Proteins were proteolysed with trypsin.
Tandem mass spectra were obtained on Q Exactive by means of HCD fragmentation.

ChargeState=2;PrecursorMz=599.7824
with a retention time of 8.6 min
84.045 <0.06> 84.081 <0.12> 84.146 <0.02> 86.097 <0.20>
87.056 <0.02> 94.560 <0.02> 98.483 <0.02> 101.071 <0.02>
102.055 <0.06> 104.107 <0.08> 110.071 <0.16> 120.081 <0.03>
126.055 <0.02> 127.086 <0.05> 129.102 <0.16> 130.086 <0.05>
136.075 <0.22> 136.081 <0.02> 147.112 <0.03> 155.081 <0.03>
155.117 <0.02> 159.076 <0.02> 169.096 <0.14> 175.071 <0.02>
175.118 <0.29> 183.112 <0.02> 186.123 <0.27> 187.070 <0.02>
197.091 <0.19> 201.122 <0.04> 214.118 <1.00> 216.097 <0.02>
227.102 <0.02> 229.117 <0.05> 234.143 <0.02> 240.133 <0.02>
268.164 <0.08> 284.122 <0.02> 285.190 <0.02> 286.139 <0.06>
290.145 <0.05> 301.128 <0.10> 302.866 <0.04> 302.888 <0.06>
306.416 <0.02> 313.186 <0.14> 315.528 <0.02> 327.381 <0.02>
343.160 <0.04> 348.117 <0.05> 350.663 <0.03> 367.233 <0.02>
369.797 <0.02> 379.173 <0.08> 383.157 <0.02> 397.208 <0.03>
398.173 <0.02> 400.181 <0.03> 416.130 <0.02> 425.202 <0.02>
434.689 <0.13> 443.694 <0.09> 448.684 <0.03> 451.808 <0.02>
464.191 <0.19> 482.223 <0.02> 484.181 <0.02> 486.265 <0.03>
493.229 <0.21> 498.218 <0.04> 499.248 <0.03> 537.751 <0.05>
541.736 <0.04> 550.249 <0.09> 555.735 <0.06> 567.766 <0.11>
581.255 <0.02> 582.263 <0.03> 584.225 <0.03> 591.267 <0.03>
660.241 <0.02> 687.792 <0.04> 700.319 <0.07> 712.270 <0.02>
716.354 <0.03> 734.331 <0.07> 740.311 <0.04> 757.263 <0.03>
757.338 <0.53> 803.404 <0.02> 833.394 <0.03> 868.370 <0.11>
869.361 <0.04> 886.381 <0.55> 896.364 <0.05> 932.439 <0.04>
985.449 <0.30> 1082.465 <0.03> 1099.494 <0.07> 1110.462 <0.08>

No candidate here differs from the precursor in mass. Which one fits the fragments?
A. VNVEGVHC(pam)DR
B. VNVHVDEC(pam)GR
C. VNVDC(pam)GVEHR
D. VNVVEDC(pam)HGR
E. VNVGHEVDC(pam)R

Answer: A
How many b and y ions does each candidate match? 16 for A, 9 for B, 9 for C, 9 for D and 10 for E.

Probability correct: 90%
Assignments: 175.118 y1, 290.145 y2, 464.191 y3, 700.319 y5, 350.663 y5^2+, 757.338 y6, 379.173 y6^2+, 886.381 y7, 443.694 y7^2+, 985.449 y8, 493.229 y8^2+, 1099.494 y9, 550.249 y9^2+, 214.118 b2, 313.186 b3, 499.248 b5, 584.225 y4-NH3, 740.311 y6-NH3, 868.370 y7-H2O, 869.361 y7-NH3, 434.689 y7-H2O^2+, 1082.465 y9-NH3, 541.736 y9-NH3^2+, 197.091 b2-NH3, 425.202 b4-NH3, 482.223 b5-NH3, 186.123 a2, 285.190 a3, 591.267 prec-NH3^2+, 159.076 internal EG-CO, 187.070 internal EG, 201.122 internal VE-CO, 229.117 internal VE, 286.139 internal VEG, 343.160 internal NVE, 400.181 internal NVEG, 84.045 E-H2O immonium, 87.056 N immonium, 102.055 E immonium, 110.071 H immonium